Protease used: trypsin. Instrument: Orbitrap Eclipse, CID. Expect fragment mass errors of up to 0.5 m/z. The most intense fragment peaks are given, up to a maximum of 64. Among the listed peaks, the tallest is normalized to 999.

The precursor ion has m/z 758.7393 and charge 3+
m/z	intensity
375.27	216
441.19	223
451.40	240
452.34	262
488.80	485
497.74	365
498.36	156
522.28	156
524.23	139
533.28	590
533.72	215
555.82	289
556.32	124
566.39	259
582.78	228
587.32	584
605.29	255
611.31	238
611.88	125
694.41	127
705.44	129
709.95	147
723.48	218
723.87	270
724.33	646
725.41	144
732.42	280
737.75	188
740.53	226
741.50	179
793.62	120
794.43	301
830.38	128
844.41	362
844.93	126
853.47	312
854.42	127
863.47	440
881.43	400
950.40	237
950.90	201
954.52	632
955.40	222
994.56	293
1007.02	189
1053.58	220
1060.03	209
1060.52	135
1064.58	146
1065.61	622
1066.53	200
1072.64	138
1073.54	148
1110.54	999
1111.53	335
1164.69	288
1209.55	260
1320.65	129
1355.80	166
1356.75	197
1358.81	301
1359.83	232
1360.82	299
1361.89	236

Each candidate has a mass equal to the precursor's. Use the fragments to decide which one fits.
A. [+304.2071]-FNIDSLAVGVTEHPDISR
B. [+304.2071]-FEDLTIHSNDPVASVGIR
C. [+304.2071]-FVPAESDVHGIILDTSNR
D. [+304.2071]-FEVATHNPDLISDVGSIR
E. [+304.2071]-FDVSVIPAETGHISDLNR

A

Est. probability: 0.99
Labelled peaks: y3 +ISR = 375.27, y5 +PD = 587.32, y6 +H = 724.33, y7 +E = 853.47, y8 +T = 954.52, y9 +V = 1053.58, y10 +G = 1110.54, y10²⁺ = 555.82, y11 +V = 1209.55, y11²⁺ = 605.29, b1 +[+304.2071]-F = 452.34, b2 +N = 566.39, b4 +ID = 794.43, b5 +S = 881.43, b6 +L = 994.56, b6²⁺ = 497.74, b7 +A = 1065.61, b8 +V = 1164.69, b9²⁺ +G = 611.31, b13²⁺ = 844.41, b15²⁺ +PD = 950.40, b16²⁺ +I = 1007.02, b5-H2O = 863.47, y6 13C = 725.41, y7 13C = 854.42, y8 13C = 955.40, b7 13C = 1066.53, y10 13C = 1111.53